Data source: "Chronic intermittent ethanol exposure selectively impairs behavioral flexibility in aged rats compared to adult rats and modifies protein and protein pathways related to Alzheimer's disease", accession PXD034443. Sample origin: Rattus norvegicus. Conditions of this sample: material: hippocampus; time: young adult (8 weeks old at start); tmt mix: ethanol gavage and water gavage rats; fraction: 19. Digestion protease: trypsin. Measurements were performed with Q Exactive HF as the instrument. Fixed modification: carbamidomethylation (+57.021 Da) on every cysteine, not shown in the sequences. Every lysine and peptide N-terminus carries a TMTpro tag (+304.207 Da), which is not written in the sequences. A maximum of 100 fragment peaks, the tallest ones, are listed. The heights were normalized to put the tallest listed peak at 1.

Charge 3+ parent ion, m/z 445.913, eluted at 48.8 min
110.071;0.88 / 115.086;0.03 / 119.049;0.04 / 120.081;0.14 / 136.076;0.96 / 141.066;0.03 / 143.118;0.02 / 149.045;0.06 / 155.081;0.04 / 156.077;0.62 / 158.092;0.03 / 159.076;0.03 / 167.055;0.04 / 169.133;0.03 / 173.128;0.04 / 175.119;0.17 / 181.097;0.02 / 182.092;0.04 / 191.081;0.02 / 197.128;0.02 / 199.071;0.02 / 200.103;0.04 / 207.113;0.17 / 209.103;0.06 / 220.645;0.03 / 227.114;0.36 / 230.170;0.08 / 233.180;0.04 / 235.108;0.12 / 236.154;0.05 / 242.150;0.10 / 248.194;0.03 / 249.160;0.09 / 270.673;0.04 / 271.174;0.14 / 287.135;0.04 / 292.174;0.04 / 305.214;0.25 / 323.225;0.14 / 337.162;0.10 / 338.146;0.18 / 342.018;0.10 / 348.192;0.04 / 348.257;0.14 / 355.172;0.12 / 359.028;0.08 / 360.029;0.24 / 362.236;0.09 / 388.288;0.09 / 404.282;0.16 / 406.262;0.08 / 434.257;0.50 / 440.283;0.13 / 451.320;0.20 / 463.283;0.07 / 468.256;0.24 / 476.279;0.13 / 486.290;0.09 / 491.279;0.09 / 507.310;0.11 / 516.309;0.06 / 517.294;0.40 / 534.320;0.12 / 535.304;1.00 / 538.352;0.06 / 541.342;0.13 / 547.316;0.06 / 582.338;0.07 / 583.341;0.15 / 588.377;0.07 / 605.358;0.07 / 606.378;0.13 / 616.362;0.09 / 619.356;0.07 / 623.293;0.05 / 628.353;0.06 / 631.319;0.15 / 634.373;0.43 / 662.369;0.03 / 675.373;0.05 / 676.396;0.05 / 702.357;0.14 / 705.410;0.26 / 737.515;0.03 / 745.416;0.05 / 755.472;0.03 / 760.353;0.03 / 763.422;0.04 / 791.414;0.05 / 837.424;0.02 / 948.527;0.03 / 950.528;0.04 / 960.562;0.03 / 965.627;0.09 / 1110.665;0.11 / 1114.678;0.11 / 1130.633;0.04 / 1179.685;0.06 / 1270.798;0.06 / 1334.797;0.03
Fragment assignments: {"156.08": "y(1)", "227.11": "y(2)", "355.17": "y(3)", "468.26": "y(4)", "631.32": "y(5)", "702.36": "y(6)", "434.26": "b(1)", "535.30": "b(2)", "634.37": "b(3)", "705.41": "b(4)", "209.10": "y(2)-H2O", "337.16": "y(3)-H2O", "338.15": "y(3)-NH3", "517.29": "b(2)-H2O", "616.36": "b(3)-H2O", "406.26": "a(1)", "507.31": "a(2)", "606.38": "a(3)", "200.10": "internal-QA", "207.11": "internal-AY-CO", "235.11": "internal-AY", "242.15": "internal-LQ", "348.19": "internal-AYL", "110.07": "H immonium", "136.08": "Y immonium", "305.21": "tag ion"}
Call: ETVAYLQAH
Chance of being right: 99%
Lower-ranked matches: none found
Modifications: only the fixed ones; Elemental formula: C54[13C]7H95N13[15N]2O18; Intensity explained: 60%; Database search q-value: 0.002; From protein: Rho GTPase activating protein 1 (Arhgap1, A0A0G2JYR5); Species: Rattus norvegicus; Peptide ends: one end was not made by the enzyme; Stretches of unproven order: none